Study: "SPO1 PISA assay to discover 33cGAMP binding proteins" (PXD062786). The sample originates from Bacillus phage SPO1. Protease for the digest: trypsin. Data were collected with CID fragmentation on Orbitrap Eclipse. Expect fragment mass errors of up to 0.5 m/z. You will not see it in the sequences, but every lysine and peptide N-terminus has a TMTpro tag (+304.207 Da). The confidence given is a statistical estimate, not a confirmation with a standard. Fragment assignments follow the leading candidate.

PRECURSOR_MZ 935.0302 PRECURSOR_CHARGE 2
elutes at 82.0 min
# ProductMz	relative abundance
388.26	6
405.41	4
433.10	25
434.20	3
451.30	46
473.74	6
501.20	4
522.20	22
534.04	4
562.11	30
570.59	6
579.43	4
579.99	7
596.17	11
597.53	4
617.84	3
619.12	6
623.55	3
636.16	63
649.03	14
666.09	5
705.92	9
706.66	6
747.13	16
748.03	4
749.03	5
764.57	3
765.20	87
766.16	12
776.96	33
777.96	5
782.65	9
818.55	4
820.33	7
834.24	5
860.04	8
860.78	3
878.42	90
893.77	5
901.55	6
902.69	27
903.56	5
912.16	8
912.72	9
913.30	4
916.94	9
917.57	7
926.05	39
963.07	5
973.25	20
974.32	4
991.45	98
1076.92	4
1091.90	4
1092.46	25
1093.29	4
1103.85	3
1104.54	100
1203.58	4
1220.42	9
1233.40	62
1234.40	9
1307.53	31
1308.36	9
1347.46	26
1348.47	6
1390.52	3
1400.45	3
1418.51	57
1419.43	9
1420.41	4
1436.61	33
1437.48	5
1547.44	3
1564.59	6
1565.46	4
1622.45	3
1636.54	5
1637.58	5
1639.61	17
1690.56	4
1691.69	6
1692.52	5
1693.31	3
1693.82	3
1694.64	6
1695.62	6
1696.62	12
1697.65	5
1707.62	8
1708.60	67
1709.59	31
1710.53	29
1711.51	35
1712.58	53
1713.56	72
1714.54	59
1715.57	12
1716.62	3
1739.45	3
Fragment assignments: 451.30 -> y1 +K | 522.20 -> y2 +A | 636.16 -> y3 +N | 765.20 -> y4 +E | 878.42 -> y5 +I | 991.45 -> y6 +L | 1092.46 -> y7 +T | 1220.42 -> y8 +Q | 1307.53 -> y9 +S | 1436.61 -> y10 +E | 433.10 -> b1 +Q | 562.11 -> b2 +E | 649.03 -> b3 +S | 776.96 -> b4 +Q | 1104.54 -> b7 +TLI | 1233.40 -> b8 +E | 1347.46 -> b9 +N | 1418.51 -> b10 +A | 619.12 -> y3-NH3 | 747.13 -> y4-H2O | 1203.58 -> y8-NH3 | 973.25 -> b6-H2O | 1400.45 -> b10-H2O | 534.04 -> a2 | 1390.52 -> a10 | 926.05 -> p-H2O++ | 748.03 -> y4-H2O M+1 | 766.16 -> y4 M+1 | 777.96 -> b4 M+1 | 1093.29 -> y7 M+1 | 1234.40 -> b8 M+1 | 1308.36 -> y9 M+1 | 1348.47 -> b9 M+1 | 1419.43 -> b10 M+1 | 1437.48 -> y10 M+1
Sequence: QESQTLIENAK
Posterior probability: 0.99
PTMs: only the fixed ones | Formula: C68[13C]14H139N17[15N]4O27 | Monoisotopic mass: 1868.0500 Da | Intensity explained: 59% | Bonds covered: 10 of 10 | Measured neutral mass: 1868.046 Da